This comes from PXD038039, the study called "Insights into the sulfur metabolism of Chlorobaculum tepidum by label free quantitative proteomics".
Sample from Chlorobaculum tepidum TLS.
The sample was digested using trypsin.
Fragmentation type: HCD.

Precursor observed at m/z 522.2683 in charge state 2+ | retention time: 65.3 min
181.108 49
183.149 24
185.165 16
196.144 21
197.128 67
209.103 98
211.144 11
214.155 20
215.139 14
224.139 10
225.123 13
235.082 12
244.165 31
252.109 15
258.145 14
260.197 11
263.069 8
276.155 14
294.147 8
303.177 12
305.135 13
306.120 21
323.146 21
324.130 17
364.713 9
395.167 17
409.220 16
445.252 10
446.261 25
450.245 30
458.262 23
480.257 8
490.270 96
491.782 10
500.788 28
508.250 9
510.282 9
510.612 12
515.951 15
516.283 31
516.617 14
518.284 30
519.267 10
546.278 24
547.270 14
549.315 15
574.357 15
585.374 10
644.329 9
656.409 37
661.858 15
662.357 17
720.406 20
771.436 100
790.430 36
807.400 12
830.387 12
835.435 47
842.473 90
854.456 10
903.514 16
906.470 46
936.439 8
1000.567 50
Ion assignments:
- y7-CH4SO, 771.436
- b2, 209.103
- parent-CH4SO^2+, 490.270
- y8-CH4SO, 842.473
- a2, 181.108
- y7, 835.435
- y8, 906.470
- y6-CH4SO, 656.409
- b3-H2O, 306.120
- y6, 720.406
- b3, 324.130
- b4, 395.167
- y7-H2O^2+, 409.220
- y5-CH4SO, 585.374
- b5, 508.250
- a5, 480.257
Best match: HADAIM[+15.9949]LTR [99%]
Mods: oxidation on M6
Molecular formula: C43H74N14O14S
Cleavages seen: 5 of 8
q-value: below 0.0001
Organism: Chlorobaculum tepidum
Precursor neutral mass: 1042.522 Da
Order taken from the database: M6-R9
Probable co-eluting peptide: QLANHPLTDKGLEK (3+, m/z 521.95): y2 276.155, y4 446.261, y5 574.357, y7 790.430, y8 903.514, y9 1000.567